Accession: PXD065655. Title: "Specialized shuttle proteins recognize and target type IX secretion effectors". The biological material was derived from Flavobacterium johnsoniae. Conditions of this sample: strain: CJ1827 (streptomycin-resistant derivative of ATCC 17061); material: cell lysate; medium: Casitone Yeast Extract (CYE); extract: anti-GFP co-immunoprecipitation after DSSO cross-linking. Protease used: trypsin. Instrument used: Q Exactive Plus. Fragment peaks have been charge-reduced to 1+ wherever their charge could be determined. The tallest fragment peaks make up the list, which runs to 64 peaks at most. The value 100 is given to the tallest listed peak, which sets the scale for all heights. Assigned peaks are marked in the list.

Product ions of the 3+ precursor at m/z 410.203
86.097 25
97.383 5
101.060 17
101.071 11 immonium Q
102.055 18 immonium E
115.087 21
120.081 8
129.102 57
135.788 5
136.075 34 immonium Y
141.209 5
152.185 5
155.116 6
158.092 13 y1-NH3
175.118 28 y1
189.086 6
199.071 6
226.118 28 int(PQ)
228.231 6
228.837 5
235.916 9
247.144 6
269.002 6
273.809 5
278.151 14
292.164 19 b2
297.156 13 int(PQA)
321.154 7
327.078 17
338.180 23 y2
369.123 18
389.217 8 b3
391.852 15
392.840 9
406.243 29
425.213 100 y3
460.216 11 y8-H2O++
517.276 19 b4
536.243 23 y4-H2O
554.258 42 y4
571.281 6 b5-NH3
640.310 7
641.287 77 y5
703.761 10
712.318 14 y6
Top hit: KYPQASESYR, near certain, 99%
PTMs: none
Calculated monoisotopic mass: 1227.5884 Da
Backbone bonds with an ion: 8 of 9
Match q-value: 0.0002
Source protein: Peptidoglycan hydrolase (SAMN05444388_11381, A0A1M5UBY8)
Residues: 149-158
Neutral mass: 1227.587 Da
Order taken from the database: K1-Y2